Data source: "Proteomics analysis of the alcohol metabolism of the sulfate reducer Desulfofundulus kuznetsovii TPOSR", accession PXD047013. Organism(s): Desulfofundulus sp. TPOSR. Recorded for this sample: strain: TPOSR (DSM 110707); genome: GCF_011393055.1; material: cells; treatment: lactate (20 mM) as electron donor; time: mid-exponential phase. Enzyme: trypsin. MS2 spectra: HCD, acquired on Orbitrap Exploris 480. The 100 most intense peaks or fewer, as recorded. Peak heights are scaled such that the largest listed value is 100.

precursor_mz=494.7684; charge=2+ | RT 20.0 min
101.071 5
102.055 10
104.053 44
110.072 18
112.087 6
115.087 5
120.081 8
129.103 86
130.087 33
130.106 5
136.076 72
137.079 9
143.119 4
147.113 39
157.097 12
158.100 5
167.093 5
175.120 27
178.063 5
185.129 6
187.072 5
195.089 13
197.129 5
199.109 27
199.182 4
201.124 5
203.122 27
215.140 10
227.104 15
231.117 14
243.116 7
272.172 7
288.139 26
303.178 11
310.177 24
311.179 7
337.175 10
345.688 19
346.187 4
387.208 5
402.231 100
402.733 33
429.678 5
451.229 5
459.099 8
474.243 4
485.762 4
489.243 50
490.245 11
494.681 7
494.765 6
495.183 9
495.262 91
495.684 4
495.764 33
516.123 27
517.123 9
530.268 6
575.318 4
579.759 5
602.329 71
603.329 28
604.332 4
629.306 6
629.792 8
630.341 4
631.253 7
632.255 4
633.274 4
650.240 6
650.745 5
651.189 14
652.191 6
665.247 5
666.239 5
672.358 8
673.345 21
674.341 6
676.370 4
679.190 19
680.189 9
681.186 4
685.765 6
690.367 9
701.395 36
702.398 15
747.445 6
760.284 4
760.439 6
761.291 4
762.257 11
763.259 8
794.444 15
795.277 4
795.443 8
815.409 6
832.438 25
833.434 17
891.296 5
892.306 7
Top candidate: GVMVLGEQR [confident]
Modified residues: none
Error: +5.2 ppm
Share of listed intensity explained: 33%
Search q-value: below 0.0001
Precursor neutral mass: 987.522 Da
Annotated peaks:
m/z 101.071: imm. Q
m/z 102.055: imm. E
m/z 104.053: imm. M
m/z 112.087: imm. R-NH3
m/z 129.103: a2
m/z 130.106: a2 iso1
m/z 157.097: b2
m/z 175.120: y1
m/z 288.139: b3
m/z 303.178: y2
m/z 387.208: b4
m/z 485.762: p-H2O^2+
m/z 489.243: y4
m/z 490.245: y4 iso1
m/z 494.765: p^2+
m/z 602.329: y5
m/z 603.329: y5 iso1
m/z 604.332: y5 iso2
m/z 701.395: y6
m/z 702.398: y6 iso1
m/z 815.409: y7-NH3
m/z 832.438: y7